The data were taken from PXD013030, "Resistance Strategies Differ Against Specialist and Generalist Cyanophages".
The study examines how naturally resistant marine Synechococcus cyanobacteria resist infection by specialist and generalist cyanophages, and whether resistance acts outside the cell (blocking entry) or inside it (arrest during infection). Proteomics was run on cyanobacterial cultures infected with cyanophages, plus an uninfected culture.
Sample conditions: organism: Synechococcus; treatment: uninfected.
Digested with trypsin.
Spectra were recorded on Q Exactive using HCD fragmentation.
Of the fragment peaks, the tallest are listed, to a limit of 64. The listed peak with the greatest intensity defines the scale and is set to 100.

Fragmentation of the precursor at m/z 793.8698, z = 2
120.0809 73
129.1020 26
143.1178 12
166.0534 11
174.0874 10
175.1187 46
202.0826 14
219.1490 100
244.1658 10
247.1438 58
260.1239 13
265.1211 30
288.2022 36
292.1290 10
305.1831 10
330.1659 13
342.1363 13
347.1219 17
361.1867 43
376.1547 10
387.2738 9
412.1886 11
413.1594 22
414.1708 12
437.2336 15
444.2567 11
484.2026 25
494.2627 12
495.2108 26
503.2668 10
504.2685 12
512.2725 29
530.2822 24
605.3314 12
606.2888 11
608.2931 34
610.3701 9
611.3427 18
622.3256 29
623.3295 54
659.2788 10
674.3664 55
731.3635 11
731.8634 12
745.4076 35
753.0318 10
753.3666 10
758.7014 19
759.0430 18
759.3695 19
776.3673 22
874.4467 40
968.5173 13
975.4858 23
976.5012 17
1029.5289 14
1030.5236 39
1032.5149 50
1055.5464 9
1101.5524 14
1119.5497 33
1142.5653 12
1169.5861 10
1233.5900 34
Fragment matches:
175.1187  y1 +R
288.2022  y2 +L
387.2738  y3 +V
247.1438  b2 +FV
361.1867  b3 +N
606.2888  b6 +SGT
219.1490  a2
120.0809  imm. F
Interpretation: FVNSGTEAC(cam)M(diox)AVLR 40%